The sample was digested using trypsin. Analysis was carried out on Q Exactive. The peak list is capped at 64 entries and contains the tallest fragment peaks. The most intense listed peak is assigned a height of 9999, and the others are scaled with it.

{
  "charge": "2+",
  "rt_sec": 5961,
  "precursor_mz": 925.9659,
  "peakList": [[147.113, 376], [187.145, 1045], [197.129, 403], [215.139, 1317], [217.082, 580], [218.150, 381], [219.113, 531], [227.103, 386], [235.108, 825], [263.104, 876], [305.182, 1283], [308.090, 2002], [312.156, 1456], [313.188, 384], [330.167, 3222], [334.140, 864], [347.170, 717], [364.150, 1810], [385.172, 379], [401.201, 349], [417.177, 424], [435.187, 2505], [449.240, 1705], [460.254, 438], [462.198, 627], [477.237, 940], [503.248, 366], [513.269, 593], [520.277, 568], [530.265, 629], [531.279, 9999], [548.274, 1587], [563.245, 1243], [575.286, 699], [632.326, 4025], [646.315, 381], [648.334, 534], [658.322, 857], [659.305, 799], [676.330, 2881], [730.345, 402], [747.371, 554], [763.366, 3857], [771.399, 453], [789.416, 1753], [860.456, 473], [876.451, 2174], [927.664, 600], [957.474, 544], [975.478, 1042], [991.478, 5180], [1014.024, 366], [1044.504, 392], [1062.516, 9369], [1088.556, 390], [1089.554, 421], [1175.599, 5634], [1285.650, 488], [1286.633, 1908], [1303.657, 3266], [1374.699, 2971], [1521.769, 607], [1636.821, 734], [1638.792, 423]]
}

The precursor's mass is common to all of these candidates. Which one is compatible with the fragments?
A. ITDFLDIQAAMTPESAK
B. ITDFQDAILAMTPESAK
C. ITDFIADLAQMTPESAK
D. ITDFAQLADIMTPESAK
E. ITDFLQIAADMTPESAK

ITDFAQLADIMTPESAK, listed as D. The number of matched b and y ions is 13 for A, 13 for B, 13 for C, 22 for D and 13 for E.

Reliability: 99%
Identified fragments: y1 at 147.113, a2 at 187.145, b2-H2O at 197.129, b2 at 215.139, internal TD at 217.082, y2 at 218.150, internal FA at 219.113, internal PE at 227.103, internal DF-CO at 235.108, internal DF at 263.104, y3 at 305.182, b3-H2O at 312.156, internal AQL at 313.188, b3 at 330.167, internal DFA at 334.140, internal FAQ at 347.170, internal TDF at 364.150, internal PESA at 385.172, internal TDFA at 435.187, a4 at 449.240, internal FAQL at 460.254, internal DFAQ at 462.198, b4 at 477.237, y5-H2O at 513.269, a5 at 520.277, b5-H2O at 530.265, y5 at 531.279, b5 at 548.274, y6 at 632.326, a6 at 648.334, b6-H2O at 658.322, b6-NH3 at 659.305, b6 at 676.330, y7 at 763.366, b7-H2O at 771.399, b7 at 789.416, b8 at 860.456, y8 at 876.451, b9-H2O at 957.474, b9 at 975.478, y9 at 991.478, y10-H2O at 1044.504, y10 at 1062.516, b10 at 1088.556, b10 M+1 at 1089.554, y11 at 1175.599, y12-H2O at 1285.650, y12-NH3 at 1286.633, y12 at 1303.657, y13 at 1374.699, y14 at 1521.769